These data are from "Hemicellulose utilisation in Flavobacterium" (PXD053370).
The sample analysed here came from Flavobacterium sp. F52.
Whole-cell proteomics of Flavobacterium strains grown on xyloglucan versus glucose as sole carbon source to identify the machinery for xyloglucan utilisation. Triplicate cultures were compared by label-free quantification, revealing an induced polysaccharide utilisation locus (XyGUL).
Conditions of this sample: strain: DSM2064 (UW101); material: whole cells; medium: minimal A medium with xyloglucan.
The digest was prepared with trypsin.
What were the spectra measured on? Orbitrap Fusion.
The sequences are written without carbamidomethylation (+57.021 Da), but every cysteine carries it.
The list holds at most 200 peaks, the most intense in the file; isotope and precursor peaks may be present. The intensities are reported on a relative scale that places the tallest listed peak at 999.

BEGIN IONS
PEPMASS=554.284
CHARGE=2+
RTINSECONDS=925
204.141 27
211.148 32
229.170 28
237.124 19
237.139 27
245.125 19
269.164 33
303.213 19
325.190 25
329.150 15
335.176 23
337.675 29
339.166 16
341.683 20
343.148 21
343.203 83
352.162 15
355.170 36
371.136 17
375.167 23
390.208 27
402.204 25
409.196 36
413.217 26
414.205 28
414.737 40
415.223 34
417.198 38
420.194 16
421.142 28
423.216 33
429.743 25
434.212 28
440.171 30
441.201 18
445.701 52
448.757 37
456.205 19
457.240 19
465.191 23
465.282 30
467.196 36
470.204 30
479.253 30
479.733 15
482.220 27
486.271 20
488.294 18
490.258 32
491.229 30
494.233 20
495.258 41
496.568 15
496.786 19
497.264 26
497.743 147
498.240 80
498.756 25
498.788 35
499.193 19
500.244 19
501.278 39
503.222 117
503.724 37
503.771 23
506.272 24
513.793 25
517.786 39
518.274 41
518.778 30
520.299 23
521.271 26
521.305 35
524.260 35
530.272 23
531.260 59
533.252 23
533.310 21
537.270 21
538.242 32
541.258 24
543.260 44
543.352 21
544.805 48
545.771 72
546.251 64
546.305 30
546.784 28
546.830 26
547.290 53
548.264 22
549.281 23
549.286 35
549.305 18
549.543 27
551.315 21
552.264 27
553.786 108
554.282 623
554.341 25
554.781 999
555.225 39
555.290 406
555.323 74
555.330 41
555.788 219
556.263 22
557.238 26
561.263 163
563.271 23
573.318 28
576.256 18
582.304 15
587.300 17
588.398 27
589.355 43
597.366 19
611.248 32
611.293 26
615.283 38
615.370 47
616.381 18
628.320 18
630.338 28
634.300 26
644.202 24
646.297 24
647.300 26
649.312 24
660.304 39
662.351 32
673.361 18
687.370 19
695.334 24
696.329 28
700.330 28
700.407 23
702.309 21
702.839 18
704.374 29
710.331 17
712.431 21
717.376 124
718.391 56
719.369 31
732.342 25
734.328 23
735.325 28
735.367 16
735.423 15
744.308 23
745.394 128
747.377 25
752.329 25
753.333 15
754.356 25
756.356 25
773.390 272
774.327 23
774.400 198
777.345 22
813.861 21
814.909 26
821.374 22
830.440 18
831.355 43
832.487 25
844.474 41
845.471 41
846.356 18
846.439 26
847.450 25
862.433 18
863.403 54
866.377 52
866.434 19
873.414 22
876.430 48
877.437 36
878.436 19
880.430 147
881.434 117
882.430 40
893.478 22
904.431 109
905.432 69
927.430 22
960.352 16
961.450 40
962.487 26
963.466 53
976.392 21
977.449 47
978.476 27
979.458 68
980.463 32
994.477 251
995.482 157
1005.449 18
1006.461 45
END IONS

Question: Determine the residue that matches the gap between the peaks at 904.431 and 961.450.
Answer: The step is 57.019; glycine (G) has residue mass 57.021 and matches it.

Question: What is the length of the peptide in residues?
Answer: A total of 9 residues.

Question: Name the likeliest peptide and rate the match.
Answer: {"LNYRPEMGK": 0.99}

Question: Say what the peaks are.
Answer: y3 335.18; y5 561.26; y6 717.38; y7 880.43; y8 994.48; y8++ 497.74; b4 547.29; b6 773.39; b7 904.43; b8 961.45; y5-H2O 543.26; y6-NH3 700.33; y7-H2O 862.43; y7-NH3 863.40; y8-NH3 977.45; b4-NH3 530.27; b6-NH3 756.36; a6 745.39; a7 876.43; prec-NH3++ 545.77; prec++ 554.28; internal-NYR 434.21; y8++ iso1 498.24; b6 iso1 774.40; a7 iso1 877.44; a7 iso2 878.44; y7 iso1 881.43; y7 iso2 882.43; b7 iso1 905.43; y8 iso1 995.48

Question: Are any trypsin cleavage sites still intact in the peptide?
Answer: Count: 0.

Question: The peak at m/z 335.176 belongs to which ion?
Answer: The ion y3 gives the peak at m/z 335.176; it corresponds to the last 3 residues (MGK), charge 1+.

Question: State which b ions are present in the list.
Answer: b4, b6, b7 and b8.